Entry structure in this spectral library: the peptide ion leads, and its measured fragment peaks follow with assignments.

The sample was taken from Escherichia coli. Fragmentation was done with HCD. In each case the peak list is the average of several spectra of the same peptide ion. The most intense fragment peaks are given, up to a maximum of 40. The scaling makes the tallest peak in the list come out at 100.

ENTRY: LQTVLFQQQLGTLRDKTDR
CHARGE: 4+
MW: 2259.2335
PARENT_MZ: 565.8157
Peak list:
173.130   59 TV-CO internal
175.120   84 y1
185.166   18
197.130   20
199.182   19
201.125   47 TV internal
217.136   22
225.125   17 b2-NH3
229.157   56
233.167   17
240.099   17
242.152   48 b2
276.136   21 FQ internal
314.210   17 TVL internal
325.189   21 b3-H2O
424.260   21 b4-H2O
442.270   17 b4
443.747   20 y7-NH3 2+
478.270   16
514.279   19
519.294   27 y4
531.292   98 y9 2+
537.344   20 b5-H2O
555.354   18 b5
587.835   100 y10 2+
603.353   20
643.354   33 y11-NH3 2+
651.864   80 y11 2+
702.423   17 b6
707.384   47 y12-NH3 2+
715.894   87 y12 2+
762.898   29
771.411   44 y13-NH3 2+
779.924   48 y13 2+
836.451   19
839.438   16
853.458   65 y14 2+
886.485   29 y7-NH3
887.475   19 y7-NH3 isotope
910.001   51 y15 2+
//
Estimated confidence: 0.99